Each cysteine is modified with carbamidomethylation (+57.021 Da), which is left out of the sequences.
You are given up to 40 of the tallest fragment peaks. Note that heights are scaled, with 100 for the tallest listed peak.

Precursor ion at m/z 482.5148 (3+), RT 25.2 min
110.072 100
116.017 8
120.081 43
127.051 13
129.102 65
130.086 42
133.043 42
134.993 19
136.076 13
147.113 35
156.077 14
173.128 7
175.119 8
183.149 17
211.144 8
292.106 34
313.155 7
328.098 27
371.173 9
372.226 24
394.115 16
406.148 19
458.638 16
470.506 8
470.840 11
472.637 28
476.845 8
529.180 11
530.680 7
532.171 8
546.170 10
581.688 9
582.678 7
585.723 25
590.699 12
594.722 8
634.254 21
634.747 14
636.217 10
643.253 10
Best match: CPLMDCEFAHK with a calcium ion in place of two protons (+37.947 Da); the site is not settled, 0.30
Observed mass: 1444.523 Da
Annotated peaks:
m/z 110.072: imm. H
m/z 120.081: imm. F
m/z 129.102: y1-H2O
m/z 130.086: y1-NH3
m/z 133.043: a1
m/z 147.113: y1
m/z 183.149: internal-PL-CO
m/z 211.144: internal-PL
m/z 371.173: b3
m/z 476.845: prec-NH3 3+
m/z 529.180: y8-H2O 2+
m/z 585.723: y9-H2O 2+
m/z 594.722: y9 2+
m/z 634.254: y10-H2O 2+
m/z 634.747: y10-NH3 2+
m/z 643.253: y10 2+

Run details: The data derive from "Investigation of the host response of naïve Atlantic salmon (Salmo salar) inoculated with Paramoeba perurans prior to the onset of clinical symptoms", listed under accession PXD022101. Sample organism: Salmo salar. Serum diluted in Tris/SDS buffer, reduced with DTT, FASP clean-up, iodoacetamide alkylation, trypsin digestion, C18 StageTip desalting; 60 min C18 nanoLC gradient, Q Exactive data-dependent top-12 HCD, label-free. Conditions of this sample: material: blood serum. enzyme=trypsin. Spectra were recorded on Q Exactive using HCD fragmentation.